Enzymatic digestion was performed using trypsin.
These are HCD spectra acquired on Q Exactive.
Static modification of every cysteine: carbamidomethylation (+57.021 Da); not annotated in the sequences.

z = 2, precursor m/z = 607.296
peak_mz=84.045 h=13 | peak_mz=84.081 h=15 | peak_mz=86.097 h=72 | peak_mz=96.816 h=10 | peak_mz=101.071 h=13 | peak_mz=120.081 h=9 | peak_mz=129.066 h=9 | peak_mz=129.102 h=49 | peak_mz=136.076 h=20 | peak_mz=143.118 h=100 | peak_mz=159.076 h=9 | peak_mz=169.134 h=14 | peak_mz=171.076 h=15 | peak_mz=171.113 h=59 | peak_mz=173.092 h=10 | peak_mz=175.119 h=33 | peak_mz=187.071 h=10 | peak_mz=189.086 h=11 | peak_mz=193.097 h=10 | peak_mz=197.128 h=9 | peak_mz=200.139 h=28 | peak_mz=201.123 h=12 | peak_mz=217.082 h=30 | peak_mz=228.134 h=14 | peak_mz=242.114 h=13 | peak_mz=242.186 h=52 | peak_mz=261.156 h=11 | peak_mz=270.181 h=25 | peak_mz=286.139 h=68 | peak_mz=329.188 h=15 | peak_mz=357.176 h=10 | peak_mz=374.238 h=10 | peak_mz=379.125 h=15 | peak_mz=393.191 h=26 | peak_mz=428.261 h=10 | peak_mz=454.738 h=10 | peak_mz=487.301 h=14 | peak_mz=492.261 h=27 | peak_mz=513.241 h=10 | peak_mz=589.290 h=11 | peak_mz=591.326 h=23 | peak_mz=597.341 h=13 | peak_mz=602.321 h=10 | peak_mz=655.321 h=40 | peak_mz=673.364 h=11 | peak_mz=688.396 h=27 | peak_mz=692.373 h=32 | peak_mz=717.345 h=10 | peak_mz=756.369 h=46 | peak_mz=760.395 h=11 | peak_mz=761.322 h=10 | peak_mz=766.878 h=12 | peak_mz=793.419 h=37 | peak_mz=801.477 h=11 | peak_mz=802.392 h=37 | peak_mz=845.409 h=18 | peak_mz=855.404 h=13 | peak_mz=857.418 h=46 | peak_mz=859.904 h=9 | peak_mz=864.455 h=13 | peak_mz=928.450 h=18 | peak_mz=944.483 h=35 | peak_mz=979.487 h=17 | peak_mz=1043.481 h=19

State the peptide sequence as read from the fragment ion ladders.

Neutral mass 1212.577 Da (precursor m/z 607.296, 2+).

y ions in order from the C-terminus, measured from water plus a proton (19.018):
y1 175.119: +156.101 = R
y3 393.191: +218.072 = possibly A + M(+15.99), or M + S
y4 492.261: +99.070 = V
y5 655.321: +163.060 = Y
y6 756.369: +101.048 = T
y7 857.418: +101.049 = T
y8 928.450: +71.032 = A
y9 1043.481: +115.031 = D
From: last y ion; to: whole peptide (MH+); difference: 170.10 = possibly A + V, or G + L/I

Here is the b series, read from the N-terminus and starting from a proton (1.007):
b2 171.113: +170.106 = possibly A + V, or G + L/I
b3 286.139: +115.026 = D
b4 357.176: +71.037 = A

Combined: <gap 170.106>DATTYV<gap 218.072>R. These steps give only the mass of each gap.

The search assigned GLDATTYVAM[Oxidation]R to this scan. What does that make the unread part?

170.106 Da is GL, whose residues add up to 170.106.
218.072 Da is AM[Oxidation], whose residues add up to 218.073.
The whole peptide comes to 1212.581 Da, against 1212.577 measured.

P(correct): 0.99
Assignments:
mz,ion
175.119,y1+
393.191,y3+
492.261,y4+
655.321,y5+
756.369,y6+
857.418,y7+
928.450,y8+
1043.481,y9+
171.113,b2+
286.139,b3+
357.176,b4+
428.261,y4-CH4SO+
591.326,y5-CH4SO+
692.373,y6-CH4SO+
793.419,y7-CH4SO+
864.455,y8-CH4SO+
979.487,y9-CH4SO+
513.241,y9-H2O++
143.118,a2+
159.076,internal-DA-CO
173.092,internal-AT
187.071,internal-DA
86.097,Imm-L/I
136.076,Imm-Y